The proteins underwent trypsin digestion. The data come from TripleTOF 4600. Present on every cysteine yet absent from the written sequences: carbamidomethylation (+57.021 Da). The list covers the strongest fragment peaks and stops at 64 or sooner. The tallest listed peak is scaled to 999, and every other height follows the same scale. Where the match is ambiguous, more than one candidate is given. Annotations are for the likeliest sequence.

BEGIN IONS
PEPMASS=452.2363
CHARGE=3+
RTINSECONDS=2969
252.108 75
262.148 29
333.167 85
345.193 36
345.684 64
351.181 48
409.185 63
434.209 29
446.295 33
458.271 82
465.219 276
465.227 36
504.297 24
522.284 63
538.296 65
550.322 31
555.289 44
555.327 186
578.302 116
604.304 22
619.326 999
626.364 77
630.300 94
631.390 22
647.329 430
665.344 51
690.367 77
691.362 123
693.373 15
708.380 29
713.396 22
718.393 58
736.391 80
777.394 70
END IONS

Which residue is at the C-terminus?
It is arginine (R).

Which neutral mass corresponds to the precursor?
Subtract 1.00728 from the m/z and multiply the result by 3: 1353.687 Da.

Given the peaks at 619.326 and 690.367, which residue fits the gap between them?
It works out to 71.041, which fits alanine (A) (residue mass 71.037).

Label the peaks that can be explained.
y5 at 619.326 | b6-H2O at 647.329 | b4 at 465.219 | y5-CH4SO at 555.327 | b5 at 578.302 | b6 2+ at 333.167 | y4-CH4SO at 458.271 | y6-CH4SO at 626.364 | y6 at 690.367 | b2 at 252.108 | y7 at 777.394 | y6 2+ at 345.684 | y3 at 409.185 | b6 at 665.344 | b3 at 351.181 | y2 at 262.148 | y7-CH4SO at 713.396

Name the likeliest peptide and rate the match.
HNVNLSAPIM(+15.99)SR
Probability correct: 0.99

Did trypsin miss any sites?
The peptide contains none.

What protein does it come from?
Maternal DNA replication licensing factor mcm6 (mmcm6, Q5FWY4), residues 520 to 531; it is shared, with other genes numbering 2.